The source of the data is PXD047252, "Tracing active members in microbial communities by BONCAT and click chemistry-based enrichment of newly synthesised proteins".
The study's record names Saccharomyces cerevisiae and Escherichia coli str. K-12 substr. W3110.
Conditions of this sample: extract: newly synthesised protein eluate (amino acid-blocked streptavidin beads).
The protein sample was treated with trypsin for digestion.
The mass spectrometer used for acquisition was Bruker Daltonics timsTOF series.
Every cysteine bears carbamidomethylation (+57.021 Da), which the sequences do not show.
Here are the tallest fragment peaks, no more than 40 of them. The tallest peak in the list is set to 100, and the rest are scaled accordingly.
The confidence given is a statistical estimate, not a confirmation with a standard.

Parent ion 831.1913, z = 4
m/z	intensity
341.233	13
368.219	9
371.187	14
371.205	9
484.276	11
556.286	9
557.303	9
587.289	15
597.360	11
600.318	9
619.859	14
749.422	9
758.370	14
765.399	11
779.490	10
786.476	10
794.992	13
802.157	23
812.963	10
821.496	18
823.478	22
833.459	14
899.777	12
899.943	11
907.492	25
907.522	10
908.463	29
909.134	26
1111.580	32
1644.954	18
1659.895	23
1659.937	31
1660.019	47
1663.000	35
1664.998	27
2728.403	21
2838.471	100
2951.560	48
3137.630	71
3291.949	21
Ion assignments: 749.422 [y(6)], 907.492 [y(8) +GT], 1111.580 [y(10) +GF], 556.286 [y(10)++], 371.205 [y(10)+++], 909.134 [y(26)+++], 2838.471 [y(27) +I], 2951.560 [y(28) +I], 3137.630 [y(30) +DA], 371.187 [b(4)], 484.276 [b(5) +I], 597.360 [b(6) +I], 833.459 [y(7)-NH3]
Matches:
* ALDAIIASVTESLKEGDDVALVGFGTFAVKER [tentative, 60%]
Neutral mass: 3320.736 Da